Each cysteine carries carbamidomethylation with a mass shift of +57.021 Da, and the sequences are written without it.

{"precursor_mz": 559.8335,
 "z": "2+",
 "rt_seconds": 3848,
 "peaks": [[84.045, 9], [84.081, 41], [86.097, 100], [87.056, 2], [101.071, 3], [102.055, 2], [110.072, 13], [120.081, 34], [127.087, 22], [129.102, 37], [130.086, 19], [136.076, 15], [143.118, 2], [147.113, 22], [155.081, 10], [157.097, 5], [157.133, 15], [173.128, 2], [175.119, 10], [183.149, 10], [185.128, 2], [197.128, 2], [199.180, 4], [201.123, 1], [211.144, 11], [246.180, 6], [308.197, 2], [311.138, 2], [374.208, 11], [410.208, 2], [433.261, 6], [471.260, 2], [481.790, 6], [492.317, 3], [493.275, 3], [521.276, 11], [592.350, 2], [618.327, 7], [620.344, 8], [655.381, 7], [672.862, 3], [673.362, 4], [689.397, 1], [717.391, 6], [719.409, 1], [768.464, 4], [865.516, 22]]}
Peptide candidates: {"VGPPLYFVVK": "secure"}
PTMs: none
Molecular formula: C57H87N11O12
Calculated mass: 1117.6536 Da
Error: -1.0 ppm
Intensity explained: 84%
Order taken from the database: V1-G2, F7-V8
Explained peaks: [(147.11, "y1"), (246.18, "y2"), (492.32, "y4"), (655.38, "y5"), (768.46, "y6"), (865.52, "y7"), (433.26, "y7++"), (481.79, "y8++"), (157.10, "b2"), (130.09, "y1-NH3"), (129.10, "a2"), (127.09, "int. GP-CO"), (155.08, "int. GP"), (183.15, "int. PL-CO"), (211.14, "int. PL"), (308.20, "int. PPL"), (311.14, "int. YF"), (374.21, "int. PLY"), (410.21, "int. YFV"), (471.26, "int. PPLY"), (521.28, "int. PLYF"), (618.33, "int. PPLYF"), (620.34, "int. PLYFV"), (717.39, "int. PPLYFV"), (719.41, "int. PLYFVV"), (84.08, "imm(K-NH3)"), (86.10, "imm(L/I)"), (120.08, "imm(F)"), (136.08, "imm(Y)")]

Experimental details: Derived from Arabidopsis thaliana. Sample conditions: strain: Col-0; material: roots; treatment: naphthyl acetic acid; dose: 5 µM; time: 3 days after treatment (17 days growth); medium: 0.3x Murashige and Skoog, 1% sucrose, liquid; extract: anti-GFP co-immunoprecipitation of crosslinked microsomes. For digestion, trypsin was used. MS/MS acquired on Q Exactive.